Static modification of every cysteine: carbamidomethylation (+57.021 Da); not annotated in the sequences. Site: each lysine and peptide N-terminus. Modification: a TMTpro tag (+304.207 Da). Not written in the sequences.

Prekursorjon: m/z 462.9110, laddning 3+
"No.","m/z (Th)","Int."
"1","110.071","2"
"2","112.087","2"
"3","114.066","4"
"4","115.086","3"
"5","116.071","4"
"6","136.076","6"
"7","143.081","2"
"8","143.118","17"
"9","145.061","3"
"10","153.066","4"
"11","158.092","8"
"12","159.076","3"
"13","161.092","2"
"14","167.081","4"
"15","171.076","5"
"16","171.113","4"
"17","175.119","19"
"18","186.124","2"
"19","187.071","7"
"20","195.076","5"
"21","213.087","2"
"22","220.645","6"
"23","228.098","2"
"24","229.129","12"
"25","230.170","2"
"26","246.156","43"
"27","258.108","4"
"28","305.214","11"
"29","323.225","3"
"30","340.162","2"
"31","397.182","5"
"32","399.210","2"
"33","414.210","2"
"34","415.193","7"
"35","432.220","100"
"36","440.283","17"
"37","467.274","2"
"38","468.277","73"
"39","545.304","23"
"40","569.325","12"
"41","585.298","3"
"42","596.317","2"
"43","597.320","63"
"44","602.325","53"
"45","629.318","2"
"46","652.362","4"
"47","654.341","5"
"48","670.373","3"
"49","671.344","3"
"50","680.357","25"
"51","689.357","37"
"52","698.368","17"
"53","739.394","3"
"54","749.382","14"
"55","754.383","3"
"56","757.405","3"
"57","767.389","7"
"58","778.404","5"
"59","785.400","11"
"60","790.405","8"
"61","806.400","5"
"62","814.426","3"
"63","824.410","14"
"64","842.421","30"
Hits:
* YETSGIGEAR (0.99)
Modified residues: only the fixed ones
Molecular formula: C53[13C]7H96N14[15N]2O21
Monoisotopic mass: 1385.7111 Da
Mass error: +0.0 ppm
Matched intensity: 86%
Bonds covered: 8 of 9
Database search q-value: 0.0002
Taxon: Rattus norvegicus
Precursor neutral mass: 1385.711 Da
Order not fixed by the main ion series: G7-E8
Labelled peaks: 175.119 y1; 246.156 y2; 432.220 y4; 545.304 y5; 602.325 y6; 689.357 y7; 790.405 y8; 468.277 b1; 597.320 b2; 698.368 b3; 785.400 b4; 842.421 b5; 158.092 y1-NH3; 229.129 y2-NH3; 414.210 y4-H2O; 415.193 y4-NH3; 585.298 y6-NH3; 671.344 y7-H2O; 680.357 b3-H2O; 767.389 b4-H2O; 824.410 b5-H2O; 440.283 a1; 569.325 a2; 670.373 a3; 757.405 a4; 814.426 a5; 143.118 internal GI-CO; 145.061 internal SG; 159.076 internal GE-CO; 171.113 internal GI; 187.071 internal GE; 258.108 internal GEA; 112.087 immonium R-NH3; 136.076 immonium Y; 305.214 tag ion

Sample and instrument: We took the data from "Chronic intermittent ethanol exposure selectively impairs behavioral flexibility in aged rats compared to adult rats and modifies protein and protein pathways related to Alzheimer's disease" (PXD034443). The origin of the sample is Rattus norvegicus. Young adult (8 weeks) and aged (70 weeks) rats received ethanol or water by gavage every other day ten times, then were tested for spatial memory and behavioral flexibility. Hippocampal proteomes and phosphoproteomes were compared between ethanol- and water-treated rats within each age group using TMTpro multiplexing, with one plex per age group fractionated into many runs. Experimental condition: material: hippocampus; time: aged (70 weeks old at start); tmt mix: ethanol gavage and water gavage rats; fraction: 14. The proteins had been digested by trypsin. Instrument: Q Exactive HF.